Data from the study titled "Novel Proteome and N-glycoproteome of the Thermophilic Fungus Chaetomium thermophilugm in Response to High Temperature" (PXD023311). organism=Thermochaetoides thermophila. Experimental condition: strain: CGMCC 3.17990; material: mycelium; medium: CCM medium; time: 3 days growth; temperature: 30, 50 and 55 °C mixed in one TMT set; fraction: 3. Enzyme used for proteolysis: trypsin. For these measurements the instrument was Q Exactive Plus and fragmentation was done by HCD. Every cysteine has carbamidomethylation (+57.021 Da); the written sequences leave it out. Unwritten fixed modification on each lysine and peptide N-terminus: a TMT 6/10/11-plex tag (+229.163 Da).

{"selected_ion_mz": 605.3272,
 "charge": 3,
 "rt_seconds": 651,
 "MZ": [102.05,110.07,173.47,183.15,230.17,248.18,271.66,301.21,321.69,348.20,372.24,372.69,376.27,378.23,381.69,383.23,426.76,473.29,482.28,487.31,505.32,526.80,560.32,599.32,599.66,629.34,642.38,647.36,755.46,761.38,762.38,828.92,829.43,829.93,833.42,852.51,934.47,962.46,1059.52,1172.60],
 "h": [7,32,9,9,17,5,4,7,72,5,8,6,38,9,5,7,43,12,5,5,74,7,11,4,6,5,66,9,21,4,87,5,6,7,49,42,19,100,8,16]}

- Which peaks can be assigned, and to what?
  376.27 is y1 +K | 505.32 is y2 +E | 642.38 is y3 +H | 321.69 is y3^2 | 755.46 is y4 +L | 378.23 is y4^2 | 852.51 is y5 +P | 426.76 is y5^2 | 526.80 is y7^2 +AE | 301.21 is b1 +A | 372.24 is b2 +A | 473.29 is b3 +T | 560.32 is b4 +S | 647.36 is b5 +S | 762.38 is b6 +D | 833.42 is b7 +A | 962.46 is b8 +E | 1059.52 is b9 +P | 1172.60 is b10 +L | 487.31 is y2-18 | 482.28 is y6-18^2 | 629.34 is b5-18 | 934.47 is a8 | 599.32 is precursor-18^3 | 348.20 is int(PLH) | 102.05 is imm(E) | 110.07 is imm(H) | 230.17 is intact tag | 599.66 is precursor-18^3+i

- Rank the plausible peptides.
  1. AATSSDAEPLHEK | 99%

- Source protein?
  Terpene cyclase/mutase family member (CTHT_0027770, G0S783, Chaetomium thermophilum), residues 8 to 20.

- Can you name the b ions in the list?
  b1, b2, b3, b4, b5, b6, b7, b8, b9 and b10.

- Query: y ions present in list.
  y1, y2, y3, y4, y5 and y7.